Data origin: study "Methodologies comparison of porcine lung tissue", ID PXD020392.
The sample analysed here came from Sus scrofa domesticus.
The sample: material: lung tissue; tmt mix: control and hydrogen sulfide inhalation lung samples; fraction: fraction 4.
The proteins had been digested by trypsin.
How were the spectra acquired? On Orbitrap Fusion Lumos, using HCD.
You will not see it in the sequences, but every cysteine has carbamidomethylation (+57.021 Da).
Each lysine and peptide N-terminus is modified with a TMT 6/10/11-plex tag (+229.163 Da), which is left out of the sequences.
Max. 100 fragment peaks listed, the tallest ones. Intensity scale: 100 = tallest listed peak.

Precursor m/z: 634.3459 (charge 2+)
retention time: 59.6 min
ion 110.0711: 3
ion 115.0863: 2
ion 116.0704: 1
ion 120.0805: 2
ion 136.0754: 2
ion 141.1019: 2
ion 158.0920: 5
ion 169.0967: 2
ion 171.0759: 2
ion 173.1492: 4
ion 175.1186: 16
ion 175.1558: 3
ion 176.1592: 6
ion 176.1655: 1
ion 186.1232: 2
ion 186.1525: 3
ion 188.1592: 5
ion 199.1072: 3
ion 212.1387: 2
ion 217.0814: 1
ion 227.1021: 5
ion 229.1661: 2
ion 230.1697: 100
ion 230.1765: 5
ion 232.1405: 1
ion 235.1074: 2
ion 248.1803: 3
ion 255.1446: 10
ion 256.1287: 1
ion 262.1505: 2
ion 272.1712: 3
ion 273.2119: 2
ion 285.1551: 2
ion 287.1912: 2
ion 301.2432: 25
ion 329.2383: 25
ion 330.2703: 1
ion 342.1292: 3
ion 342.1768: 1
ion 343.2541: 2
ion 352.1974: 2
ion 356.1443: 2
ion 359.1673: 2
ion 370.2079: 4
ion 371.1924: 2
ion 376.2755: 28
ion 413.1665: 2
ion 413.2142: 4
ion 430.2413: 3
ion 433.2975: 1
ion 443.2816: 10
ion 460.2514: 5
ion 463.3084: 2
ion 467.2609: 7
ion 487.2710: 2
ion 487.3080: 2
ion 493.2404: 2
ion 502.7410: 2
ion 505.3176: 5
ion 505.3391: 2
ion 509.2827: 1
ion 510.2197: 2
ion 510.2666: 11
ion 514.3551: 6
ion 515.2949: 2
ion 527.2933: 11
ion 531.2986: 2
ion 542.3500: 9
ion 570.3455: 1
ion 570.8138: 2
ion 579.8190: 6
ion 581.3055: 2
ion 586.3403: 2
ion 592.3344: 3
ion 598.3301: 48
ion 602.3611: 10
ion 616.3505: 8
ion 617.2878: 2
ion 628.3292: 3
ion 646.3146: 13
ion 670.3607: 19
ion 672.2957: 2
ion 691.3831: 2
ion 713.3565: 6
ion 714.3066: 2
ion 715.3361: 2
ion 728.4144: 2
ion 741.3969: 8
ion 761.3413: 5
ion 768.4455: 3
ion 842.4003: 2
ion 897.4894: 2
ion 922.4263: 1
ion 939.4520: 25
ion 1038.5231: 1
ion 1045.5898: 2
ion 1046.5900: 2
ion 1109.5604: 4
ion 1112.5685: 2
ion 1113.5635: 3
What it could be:
- VPEDAPPGTR (0.99)
Mods: only the fixed ones
Elemental formula: C52[13C]4H91N14[15N]O18
Monoisotopic mass: 1266.6771 Da
Cleavages seen: 7 of 9
Precursor neutral mass: 1266.677 Da
Order not fixed by the main ion series: P7-T9
Annotated peaks: y1 at 175.1186 | y4 at 430.2413 | y5 at 527.2933 | y6 at 598.3301 | y7 at 713.3565 | y8 at 842.4003 | y9 at 939.4520 | b1 at 329.2383 | b4 at 670.3607 | b5 at 741.3969 | y1-NH3 at 158.0920 | y4-NH3 at 413.2142 | y5-H2O at 509.2827 | y5-NH3 at 510.2666 | y5-H2O++ at 255.1446 | y6-NH3 at 581.3055 | y9-NH3 at 922.4263 | a1 at 301.2432 | internal PGT at 256.1287 | internal PED at 342.1292 | internal PEDA at 413.1665 | internal PEDAP at 510.2197 | whole tag at 230.1697